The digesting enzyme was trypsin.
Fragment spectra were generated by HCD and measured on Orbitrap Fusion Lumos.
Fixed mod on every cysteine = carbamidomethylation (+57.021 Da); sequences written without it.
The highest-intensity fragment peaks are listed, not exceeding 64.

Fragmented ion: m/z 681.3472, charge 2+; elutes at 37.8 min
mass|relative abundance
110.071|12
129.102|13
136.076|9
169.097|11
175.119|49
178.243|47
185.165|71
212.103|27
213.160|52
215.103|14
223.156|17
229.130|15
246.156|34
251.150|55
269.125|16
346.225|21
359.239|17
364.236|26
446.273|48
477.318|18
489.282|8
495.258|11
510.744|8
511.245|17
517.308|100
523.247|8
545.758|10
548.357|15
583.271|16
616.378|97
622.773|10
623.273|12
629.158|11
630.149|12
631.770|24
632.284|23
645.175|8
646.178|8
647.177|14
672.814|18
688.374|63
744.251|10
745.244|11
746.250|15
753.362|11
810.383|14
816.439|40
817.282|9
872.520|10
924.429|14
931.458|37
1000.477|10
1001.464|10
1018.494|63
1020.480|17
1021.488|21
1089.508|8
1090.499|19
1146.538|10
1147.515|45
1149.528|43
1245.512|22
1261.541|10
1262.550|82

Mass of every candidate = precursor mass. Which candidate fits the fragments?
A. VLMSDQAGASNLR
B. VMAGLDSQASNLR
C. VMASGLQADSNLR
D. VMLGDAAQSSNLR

It is A, VLMSDQAGASNLR.

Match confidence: near certain, 99%
Identified fragments: y1 = 175.119, y4 = 489.282, y7 = 688.374, y8 = 816.439, y9 = 931.458, y10 = 1018.494, y11 = 1149.528, b2 = 213.160, y10-18 = 1000.477, y10-17 = 1001.464, a2 = 185.165